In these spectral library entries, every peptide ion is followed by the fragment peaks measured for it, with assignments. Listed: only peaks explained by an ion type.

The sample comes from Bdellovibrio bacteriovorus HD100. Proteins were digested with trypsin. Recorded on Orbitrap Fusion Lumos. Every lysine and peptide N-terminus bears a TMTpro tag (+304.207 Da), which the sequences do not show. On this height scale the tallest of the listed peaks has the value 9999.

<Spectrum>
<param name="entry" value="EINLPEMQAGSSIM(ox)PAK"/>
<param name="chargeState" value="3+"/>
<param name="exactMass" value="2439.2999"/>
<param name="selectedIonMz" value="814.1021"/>
<mz>305.214 383.727 434.257 451.319 486.204 522.359 547.340 619.409 661.382 702.444 766.451 774.466 1000.564</mz>
<relInt>2423 1121 1162 9999 1305 1406 1214 8408 3752 1950 1290 8802 2498</relInt>
<label>"whole tag" "y4²⁺" "b1" "y1" "int(PEMQ)" "y2" "b2" "y3" "b3" "y4-CH4SO" "y4" "b4" "b6"</label>
</Spectrum>
Confidence: probable

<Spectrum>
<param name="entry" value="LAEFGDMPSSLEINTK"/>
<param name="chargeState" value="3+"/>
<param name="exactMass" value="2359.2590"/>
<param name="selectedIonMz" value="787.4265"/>
<mz>120.081 201.123 215.139 243.133 254.113 272.124 305.214 320.123 324.703 330.165 385.207 418.299 451.320 489.335 514.250 534.356 552.367 590.382 618.378 627.333 646.869 648.399 649.385 666.410 737.450 747.434 761.485 762.470 765.446 779.494 822.467 890.525 908.535 919.486 937.494 1021.619 1040.539 1050.518 1068.535 1195.677 1252.615 1292.737 1321.641</mz>
<relInt>605 339 276 469 1802 586 453 833 376 417 326 1417 3027 1269 1448 347 2929 210 3618 256 162 830 1360 5253 163 162 370 665 992 2463 531 410 1454 254 9999 288 822 221 6943 204 262 234 585</relInt>
<label>"immonium F" "int(SL)" "int(LE-CO)" "int(LE)" "int(PSS-H2O)" "int(PSS)" "whole tag" "int(FGD)" "y3-H2O²⁺" "int(SLE)" "int(PSSL)" "b1" "y1" "b2" "int(PSSLE)" "y2-H2O" "y2" "a3" "b3" "int(PSSLEI)" "y9²⁺" "y3-H2O" "y3-NH3" "y3" "a4" "b4-H2O" "y4-H2O" "y4-NH3" "b4" "y4" "b5" "y5-H2O" "y5" "b6-H2O" "b6" "y6" "a7" "b7-H2O" "b7" "y8" "b9" "y9" "b10-H2O"</label>
</Spectrum>
Confidence: confident

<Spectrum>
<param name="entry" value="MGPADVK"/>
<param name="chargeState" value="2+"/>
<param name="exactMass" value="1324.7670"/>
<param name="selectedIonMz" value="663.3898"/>
<mz>284.122 305.214 341.143 408.259 436.254 451.319 493.275 550.388 590.326 633.371 648.389 661.364 665.414 776.391 833.505 890.525</mz>
<relInt>238 4298 638 2725 8027 7047 3953 8481 359 830 1551 2647 2130 9999 3677 6504</relInt>
<label>"int(PAD)" "whole tag" "int(GPAD)" "a1" "b1" "y1" "b2" "y2" "b3" "a4" "y3-NH3" "b4" "y3" "b5" "y5" "y6"</label>
</Spectrum>
Confidence: confident

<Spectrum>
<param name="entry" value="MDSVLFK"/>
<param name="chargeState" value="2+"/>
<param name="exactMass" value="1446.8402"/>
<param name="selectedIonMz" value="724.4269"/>
<mz>305.214 408.259 436.255 451.320 551.282 598.389 610.320 620.301 638.314 709.386 711.473 715.421 719.370 737.382 810.540 822.471 850.466 897.573 969.536 997.534 1012.598</mz>
<relInt>3073 1061 4127 8116 7788 8094 647 557 5741 2972 7804 1063 1129 9178 1225 861 9999 4997 1110 4945 2961</relInt>
<label>"whole tag" "a1" "b1" "y1" "b2" "y2" "a3" "b3-H2O" "b3" "a4" "y3" "precursor-H2O²⁺" "b4-H2O" "b4" "y4" "a5" "b5" "y5" "a6" "b6" "y6"</label>
</Spectrum>
Confidence: confident